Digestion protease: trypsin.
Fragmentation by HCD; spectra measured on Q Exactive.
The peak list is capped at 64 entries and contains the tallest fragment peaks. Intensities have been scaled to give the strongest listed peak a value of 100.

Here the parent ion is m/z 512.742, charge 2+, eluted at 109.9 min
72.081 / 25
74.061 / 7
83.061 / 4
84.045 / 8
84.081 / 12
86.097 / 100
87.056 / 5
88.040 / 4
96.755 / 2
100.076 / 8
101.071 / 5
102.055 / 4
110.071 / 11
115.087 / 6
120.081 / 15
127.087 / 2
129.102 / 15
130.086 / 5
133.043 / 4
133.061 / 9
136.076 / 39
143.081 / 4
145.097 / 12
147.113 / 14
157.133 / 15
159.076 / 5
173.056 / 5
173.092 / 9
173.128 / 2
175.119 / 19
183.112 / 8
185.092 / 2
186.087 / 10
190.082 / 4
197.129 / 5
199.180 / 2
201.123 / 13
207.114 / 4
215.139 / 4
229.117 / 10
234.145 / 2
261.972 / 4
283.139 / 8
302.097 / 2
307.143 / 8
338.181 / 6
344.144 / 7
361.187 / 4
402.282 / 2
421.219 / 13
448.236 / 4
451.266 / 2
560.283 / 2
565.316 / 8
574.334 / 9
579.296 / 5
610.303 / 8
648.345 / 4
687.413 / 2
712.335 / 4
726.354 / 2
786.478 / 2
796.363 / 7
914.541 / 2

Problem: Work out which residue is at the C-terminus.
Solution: It is lysine (K).

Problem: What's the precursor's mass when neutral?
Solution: M = (m/z − 1.00728) × 2 = 1023.469 Da.

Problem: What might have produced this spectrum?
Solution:
* LDDAVGFC(+57.02)K, very high

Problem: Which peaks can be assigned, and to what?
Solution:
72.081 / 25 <imm. V>
74.061 / 7 <unknown>
83.061 / 4 <unknown>
84.045 / 8 <unknown>
84.081 / 12 <imm. K-NH3>
86.097 / 100 <imm. L/I>
87.056 / 5 <unknown>
88.040 / 4 <imm. D>
96.755 / 2 <unknown>
100.076 / 8 <unknown>
101.071 / 5 <unknown>
102.055 / 4 <unknown>
110.071 / 11 <unknown>
115.087 / 6 <unknown>
120.081 / 15 <imm. F>
127.087 / 2 <unknown>
129.102 / 15 <y1-H2O>
130.086 / 5 <y1-NH3>
133.043 / 4 <imm. C(cam)>
133.061 / 9 <unknown>
136.076 / 39 <unknown>
143.081 / 4 <unknown>
145.097 / 12 <unknown>
147.113 / 14 <y1>
157.133 / 15 <unknown>
159.076 / 5 <unknown>
173.056 / 5 <unknown>
173.092 / 9 <unknown>
173.128 / 2 <unknown>
175.119 / 19 <unknown>
183.112 / 8 <unknown>
185.092 / 2 <unknown>
186.087 / 10 <unknown>
190.082 / 4 <unknown>
197.129 / 5 <unknown>
199.180 / 2 <unknown>
201.123 / 13 <a2>
207.114 / 4 <unknown>
215.139 / 4 <unknown>
229.117 / 10 <b2>
234.145 / 2 <unknown>
261.972 / 4 <unknown>
283.139 / 8 <unknown>
302.097 / 2 <internal DDA>
307.143 / 8 <y2>
338.181 / 6 <unknown>
344.144 / 7 <b3>
361.187 / 4 <unknown>
402.282 / 2 <unknown>
421.219 / 13 <unknown>
448.236 / 4 <unknown>
451.266 / 2 <unknown>
560.283 / 2 <unknown>
565.316 / 8 <unknown>
574.334 / 9 <unknown>
579.296 / 5 <unknown>
610.303 / 8 <y5>
648.345 / 4 <unknown>
687.413 / 2 <unknown>
712.335 / 4 <unknown>
726.354 / 2 <unknown>
786.478 / 2 <unknown>
796.363 / 7 <y7>
914.541 / 2 <unknown>

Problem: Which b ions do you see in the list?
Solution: b2 and b3.

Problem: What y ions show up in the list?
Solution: y1, y2, y5 and y7.

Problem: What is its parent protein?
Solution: Poly(A)-specific ribonuclease RNA-binding domain-containing protein (TRIADDRAFT_52927, B3RMU1, Trichoplax adhaerens), residues 281 to 289.

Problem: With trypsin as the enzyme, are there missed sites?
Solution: It has none.